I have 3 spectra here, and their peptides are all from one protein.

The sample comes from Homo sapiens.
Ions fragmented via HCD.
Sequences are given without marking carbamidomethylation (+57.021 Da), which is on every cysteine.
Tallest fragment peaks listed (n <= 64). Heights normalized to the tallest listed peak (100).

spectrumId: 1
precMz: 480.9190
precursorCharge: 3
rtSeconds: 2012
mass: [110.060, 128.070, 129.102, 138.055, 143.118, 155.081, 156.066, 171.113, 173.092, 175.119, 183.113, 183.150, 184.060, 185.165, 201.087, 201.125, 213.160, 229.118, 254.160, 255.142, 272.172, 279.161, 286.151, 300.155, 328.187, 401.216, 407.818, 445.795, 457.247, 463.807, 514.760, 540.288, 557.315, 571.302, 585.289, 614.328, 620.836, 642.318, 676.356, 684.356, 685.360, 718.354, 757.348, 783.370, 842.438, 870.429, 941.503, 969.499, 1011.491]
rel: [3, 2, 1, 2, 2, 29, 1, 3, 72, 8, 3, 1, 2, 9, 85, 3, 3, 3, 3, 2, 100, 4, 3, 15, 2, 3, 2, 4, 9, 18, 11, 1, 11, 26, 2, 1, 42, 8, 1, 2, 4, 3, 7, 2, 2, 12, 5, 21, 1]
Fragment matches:
  173.092 a2
  175.119 y1
  185.165 internal-VL-CO
  201.087 b2
  201.125 internal-EV-CO
  213.160 internal-VL
  229.118 internal-EV
  254.160 y2-H2O
  255.142 y2-NH3
  272.172 y2
  279.161 y4++
  286.151 internal-RE
  300.155 b3
  328.187 internal-VLD
  401.216 y3
  457.247 y7++
  514.760 y8++
  540.288 y4-NH3
  557.315 y4
  571.302 y9++
  585.289 b10++
  620.836 y10++
  676.356 y11-H2O++
  685.360 y11++
  783.370 y6-NH3
  1011.491 y8-NH3
Suggested sequence: AEVLDLQDREPR
ID confidence: 99%
Competing matches: n/a

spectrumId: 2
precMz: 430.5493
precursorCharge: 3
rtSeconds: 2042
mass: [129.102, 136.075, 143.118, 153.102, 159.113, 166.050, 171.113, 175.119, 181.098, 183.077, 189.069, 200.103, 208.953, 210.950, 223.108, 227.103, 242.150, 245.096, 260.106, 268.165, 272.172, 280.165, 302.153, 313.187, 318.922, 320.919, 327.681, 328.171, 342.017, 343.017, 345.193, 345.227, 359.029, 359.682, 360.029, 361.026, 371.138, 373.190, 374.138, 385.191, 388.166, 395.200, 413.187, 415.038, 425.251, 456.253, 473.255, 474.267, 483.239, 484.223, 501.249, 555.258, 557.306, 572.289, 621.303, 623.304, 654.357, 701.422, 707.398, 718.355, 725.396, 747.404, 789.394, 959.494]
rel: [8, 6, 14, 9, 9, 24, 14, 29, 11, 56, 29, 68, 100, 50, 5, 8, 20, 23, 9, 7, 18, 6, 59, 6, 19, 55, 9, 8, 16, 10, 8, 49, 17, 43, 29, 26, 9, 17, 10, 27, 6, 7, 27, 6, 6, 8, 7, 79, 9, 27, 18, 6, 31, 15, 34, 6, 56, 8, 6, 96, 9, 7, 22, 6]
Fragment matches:
  143.118 internal-GL-CO
  171.113 internal-GL
  175.119 y1
  183.077 b2-NH3
  189.069 internal-MG
  200.103 b2
  242.150 internal-GLA
  245.096 internal-PM(+15.99)
  260.106 internal-QM
  302.153 y5-H2O++
  327.681 y6-CH4SO++
  345.227 y3
  359.682 y6++
  371.138 b4-NH3
  373.190 internal-MGLA
  374.138 internal-PM(+15.99)E
  388.166 b4
  395.200 y7++
  456.253 y4-H2O
  473.255 a5
  474.267 y4
  483.239 b5-H2O
  484.223 b5-NH3
  501.249 b5
  555.258 b6-NH3
  557.306 y5-CH4SO
  572.289 b6
  621.303 y5
  654.357 y6-CH4SO
  718.355 y6
  725.396 y7-CH4SO
  789.394 y7
  959.494 y9
Suggested sequence: AQMGLAPM(+15.99)EGIR
ID confidence: 99%
Competing matches: n/a

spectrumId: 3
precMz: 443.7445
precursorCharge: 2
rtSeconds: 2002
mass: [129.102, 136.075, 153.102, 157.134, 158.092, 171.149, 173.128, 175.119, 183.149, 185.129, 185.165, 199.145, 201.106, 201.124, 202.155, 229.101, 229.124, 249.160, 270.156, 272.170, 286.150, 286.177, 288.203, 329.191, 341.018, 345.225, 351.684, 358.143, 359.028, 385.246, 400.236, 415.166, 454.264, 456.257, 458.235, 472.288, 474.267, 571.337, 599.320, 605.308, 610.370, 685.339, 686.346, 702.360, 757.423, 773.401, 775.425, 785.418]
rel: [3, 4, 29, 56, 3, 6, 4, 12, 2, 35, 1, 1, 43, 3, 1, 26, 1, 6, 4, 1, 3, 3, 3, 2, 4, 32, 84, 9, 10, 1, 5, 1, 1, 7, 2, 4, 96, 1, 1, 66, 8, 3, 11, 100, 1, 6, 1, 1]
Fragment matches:
  157.134 a2
  158.092 y1-NH3
  175.119 y1
  185.129 b2
  201.106 internal-PM-CO
  229.101 internal-PM
  229.124 y4-NH3++
  288.203 y2
  345.225 y3
  351.684 y6++
  358.143 internal-PME
  415.166 internal-PMEG
  456.257 y4-H2O
  474.267 y4
  605.308 y5
  685.339 y6-NH3
  702.360 y6
  773.401 y7
Suggested sequence: LAPMEGIR
ID confidence: 99%
Competing matches: n/a

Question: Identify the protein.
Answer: Agouti-related protein (AGRP, O00253).

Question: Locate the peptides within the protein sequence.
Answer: AQMGLAPMEGIR (21-32), LAPMEGIR (25-32), AEVLDLQDREPR (71-82).

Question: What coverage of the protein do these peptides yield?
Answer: The sequence coverage is 24 of 132 residues, equal to 18%.